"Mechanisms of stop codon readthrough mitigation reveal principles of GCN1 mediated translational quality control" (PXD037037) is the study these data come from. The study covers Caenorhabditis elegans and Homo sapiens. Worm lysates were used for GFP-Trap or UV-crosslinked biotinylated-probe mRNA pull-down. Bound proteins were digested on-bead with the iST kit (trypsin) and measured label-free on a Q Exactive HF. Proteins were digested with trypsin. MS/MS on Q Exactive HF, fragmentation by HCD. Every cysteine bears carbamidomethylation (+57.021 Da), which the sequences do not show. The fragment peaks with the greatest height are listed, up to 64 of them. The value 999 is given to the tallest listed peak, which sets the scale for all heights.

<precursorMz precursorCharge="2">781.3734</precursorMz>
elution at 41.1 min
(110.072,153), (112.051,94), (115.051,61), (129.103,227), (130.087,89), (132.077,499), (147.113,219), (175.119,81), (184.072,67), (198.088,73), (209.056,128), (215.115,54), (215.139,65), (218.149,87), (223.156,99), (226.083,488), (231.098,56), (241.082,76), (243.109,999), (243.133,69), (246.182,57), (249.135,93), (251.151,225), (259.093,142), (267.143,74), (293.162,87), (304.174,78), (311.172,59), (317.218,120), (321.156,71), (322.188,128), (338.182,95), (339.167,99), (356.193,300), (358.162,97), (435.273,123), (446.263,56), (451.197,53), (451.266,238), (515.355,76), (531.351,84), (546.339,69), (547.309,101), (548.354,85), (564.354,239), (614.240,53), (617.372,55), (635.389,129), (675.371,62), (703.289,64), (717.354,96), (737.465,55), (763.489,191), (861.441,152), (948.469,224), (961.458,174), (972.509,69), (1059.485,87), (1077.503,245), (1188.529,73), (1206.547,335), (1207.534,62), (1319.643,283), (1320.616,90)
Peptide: NQLEESGEQTEAVK
Assignment confidence: 99%
Molecular formula: C63H104N18O28
Monoisotopic mass: 1560.7267 Da
Explained intensity: 53%
Backbone bonds with an ion: 11 of 13
Organism: Caenorhabditis elegans
Precursor neutral mass: 1560.732 Da
Ion assignments:
243.11,b2
226.08,b2-NH3
1206.55,y11
356.19,b3
1319.64,y12
1077.50,y10
129.10,y1-H2O
948.47,y9
147.11,y1
861.44,y8
259.09,EE internal
317.22,y3
547.31,y5
339.17,b3-NH3
338.18,b3-H2O
130.09,y1-NH3
1059.49,y10-H2O
241.08,EE-H2O internal
1188.53,y11-H2O
243.13,LE internal
215.14,LE-CO internal
675.37,y6
246.18,y2
231.10,TE internal
446.26,y4
215.12,a2